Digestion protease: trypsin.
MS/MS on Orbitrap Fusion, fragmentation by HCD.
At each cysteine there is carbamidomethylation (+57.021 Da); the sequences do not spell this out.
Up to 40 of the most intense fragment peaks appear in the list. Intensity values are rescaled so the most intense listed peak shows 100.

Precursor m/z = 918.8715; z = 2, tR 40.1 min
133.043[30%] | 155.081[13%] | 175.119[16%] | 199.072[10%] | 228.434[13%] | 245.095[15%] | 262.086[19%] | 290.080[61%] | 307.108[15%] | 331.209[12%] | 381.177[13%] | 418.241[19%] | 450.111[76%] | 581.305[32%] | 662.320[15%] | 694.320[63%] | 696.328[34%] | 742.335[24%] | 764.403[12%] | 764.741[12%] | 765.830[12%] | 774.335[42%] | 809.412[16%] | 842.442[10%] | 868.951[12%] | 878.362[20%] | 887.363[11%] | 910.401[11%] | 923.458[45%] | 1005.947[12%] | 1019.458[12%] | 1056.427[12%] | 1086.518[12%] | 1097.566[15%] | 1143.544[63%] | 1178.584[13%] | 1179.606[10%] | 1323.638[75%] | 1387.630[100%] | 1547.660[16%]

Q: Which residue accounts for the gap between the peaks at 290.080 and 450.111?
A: gap=160.031; residue=cysteine (C) with carbamidomethylation; residue mass=160.031

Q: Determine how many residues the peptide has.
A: The peptide is 15 residues long.

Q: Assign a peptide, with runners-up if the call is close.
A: CECPM(ox)GYNLDYSGVR
Assignment confidence: very strong

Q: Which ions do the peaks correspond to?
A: a1 (133.043) | y1 (175.119) | internal PM(ox) (245.095) | a2 (262.086) | b2 (290.080) | y3 (331.209) | y4 (418.241) | b3 (450.111) | y5 (581.305) | y12-CH4SO++ (662.320) | y12++ (694.320) | y6 (696.328) | y13-CH4SO++ (742.335) | y13++ (774.335) | y7 (809.412) | y8 (923.458) | y9 (1086.518) | y10 (1143.544) | y12-CH4SO (1323.638) | y12 (1387.630) | y13 (1547.660)